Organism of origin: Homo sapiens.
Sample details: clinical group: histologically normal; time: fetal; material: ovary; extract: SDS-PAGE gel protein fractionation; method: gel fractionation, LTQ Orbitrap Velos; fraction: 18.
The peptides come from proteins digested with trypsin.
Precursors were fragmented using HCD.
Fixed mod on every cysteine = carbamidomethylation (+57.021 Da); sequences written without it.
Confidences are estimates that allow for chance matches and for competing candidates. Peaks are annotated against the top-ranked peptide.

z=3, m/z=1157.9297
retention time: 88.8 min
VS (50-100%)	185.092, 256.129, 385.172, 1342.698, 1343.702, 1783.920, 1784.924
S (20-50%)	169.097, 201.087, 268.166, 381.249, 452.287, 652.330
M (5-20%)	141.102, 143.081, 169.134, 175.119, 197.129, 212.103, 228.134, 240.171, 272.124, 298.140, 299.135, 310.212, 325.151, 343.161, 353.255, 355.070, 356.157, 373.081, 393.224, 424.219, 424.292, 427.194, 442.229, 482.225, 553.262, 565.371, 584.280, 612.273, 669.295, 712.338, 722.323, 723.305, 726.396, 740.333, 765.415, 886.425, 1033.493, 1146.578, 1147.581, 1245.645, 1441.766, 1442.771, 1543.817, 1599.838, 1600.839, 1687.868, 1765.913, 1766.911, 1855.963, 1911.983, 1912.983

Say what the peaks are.
141.102 -> int(PA-CO), 143.081 -> int(AA), 169.097 -> int(PA), 169.134 -> int(VP-CO), 175.119 -> y1, 185.092 -> b2, 197.129 -> int(VP), 201.087 -> int(AE), 212.103 -> int(PN), 228.134 -> a3, 256.129 -> b3, 268.166 -> int(PAV), 272.124 -> int(AAE), 298.140 -> int(AEP), 299.135 -> int(PNS), 310.212 -> int(PVL), 343.161 -> int(PSGT), 356.157 -> int(PNSG), 381.249 -> int(PAVL), 385.172 -> b4, 393.224 -> y3, 427.194 -> int(PNSGA), 442.229 -> int(PSGTV), 452.287 -> int(PAVLA), 482.225 -> b5, 553.262 -> b6, 565.371 -> int(PAVLAL), 652.330 -> b7, 726.396 -> y6, 765.415 -> b8, 886.425 -> y7, 1033.493 -> y8, 1146.578 -> y9, 1147.581 -> y24-H2O++, 1245.645 -> y10, 1342.698 -> y11, 1343.702 -> y11 M+1, 1441.766 -> y12, 1442.771 -> y12 M+1, 1599.838 -> y14, 1600.839 -> y14 M+1, 1765.913 -> y16-H2O, 1766.911 -> y16-H2O M+1, 1783.920 -> y16, 1784.924 -> y16 M+1, 1911.983 -> y18, 1912.983 -> y18 M+1

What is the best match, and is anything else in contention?
[Acetyl]-AAAEPAVLALPNSGAGGAGAPSGTVPVLFCFSVFAR [confident]

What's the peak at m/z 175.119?
What appears at m/z 175.119 is y1, namely the last residue (R), charge 1+.

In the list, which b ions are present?
b2, b3, b4, b5, b6, b7 and b8.

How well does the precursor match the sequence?
Referenced to the computed m/z of 1157.9292, the error is +0.5 ppm.